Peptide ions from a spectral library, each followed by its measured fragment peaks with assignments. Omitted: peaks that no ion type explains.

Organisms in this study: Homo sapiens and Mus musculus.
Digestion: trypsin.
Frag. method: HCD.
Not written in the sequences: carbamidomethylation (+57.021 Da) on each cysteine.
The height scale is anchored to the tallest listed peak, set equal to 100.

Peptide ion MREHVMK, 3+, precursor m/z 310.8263
104.053  42 <imm(M)>
110.072  68 <imm(H)>
112.087  11 <imm(R-NH3)>
129.103  100 <y1-H2O>
130.087  54 <y1-NH3>
147.113  65 <y1>
203.122  12 <internal VM-CO>
231.116  9 <internal VM>
271.123  15 <b2-NH3>
277.629  42 <b4++>
278.156  32 <y2>
288.149  14 <b2>
327.162  15 <b5++>
377.220  7 <y3>
389.197  13 <a3>
417.192  12 <b3>
526.257  17 <a4>
554.251  90 <b4>
625.322  9 <a5>
653.316  13 <b5>
How sure: 99%

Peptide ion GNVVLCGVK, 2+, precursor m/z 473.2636
129.103  25 <y1-H2O>
130.087  10 <y1-NH3>
147.113  19 <y1>
155.045  25 <b2-NH3>
172.072  100 <b2>
243.146  9 <a3>
271.141  23 <b3>
303.203  20 <y3>
317.128  12 <internal CGV>
331.144  12 <internal LCG>
430.212  12 <internal VLCG>
463.234  32 <y4>
576.318  67 <y5>
675.387  57 <y6>
774.456  15 <y7>
How sure: 99%

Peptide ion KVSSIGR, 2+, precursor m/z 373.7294
101.108  5 <a1>
112.087  4 <imm(R-NH3)>
158.092  7 <y1-NH3>
175.119  18 <y1>
200.176  5 <a2>
210.161  5 <b2-H2O>
211.145  5 <b2-NH3>
215.114  4 <y2-NH3>
365.217  6 <parent-NH3++>
432.255  9 <y4>
519.289  100 <y5>
618.358  56 <y6>
How sure: 99%

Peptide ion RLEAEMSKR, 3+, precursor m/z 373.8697
102.055  74 <imm(E)>
104.053  49 <imm(M)>
112.087  6 <imm(R-NH3)>
157.108  7 <y1-H2O>
158.092  6 <y1-NH3>
175.119  60 <y1>
195.627  8 <y3++>
201.087  5 <internal EA>
216.135  8 <internal SK>
242.198  8 <a2>
261.147  18 <y4++>
270.192  24 <b2>
303.214  20 <y2>
316.662  12 <y5-H2O++>
367.867  6 <parent-H2O+++>
371.240  11 <a3>
372.238  7 <y3-H2O>
390.246  100 <y3>
399.235  74 <b3>
442.278  24 <a4>
470.273  82 <b4>
504.263  8 <y4-NH3>
521.287  60 <y4>
571.320  31 <a5>
599.315  65 <b5>
632.319  11 <y5-H2O>
650.331  12 <y5>
How sure: 99%

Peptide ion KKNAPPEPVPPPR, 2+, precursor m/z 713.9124
101.108  3 <a1>
175.119  3 <y1>
240.170  3 <b2-NH3>
257.198  14 <b2>
314.183  5 <internal KNA>
353.231  4 <b3-H2O>
369.224  4 <y3>
371.239  5 <b3>
414.283  4 <a4>
424.270  4 <b4-H2O>
425.250  9 <b4-NH3>
442.277  29 <b4>
449.250  5 <y4-NH3>
466.278  29 <y4>
493.277  30 <y9++>
520.275  4 <internal PPEPV>
539.331  4 <b5>
649.864  12 <y12++>
662.399  23 <y6>
705.402  8 <parent-NH3++>
765.424  5 <b7>
791.443  3 <y7>
888.493  21 <y8>
961.546  11 <b9>
968.526  3 <y9-NH3>
985.547  100 <y9>
1056.586  19 <y10>
1170.627  36 <y11>
1298.719  3 <y12>
How sure: 99%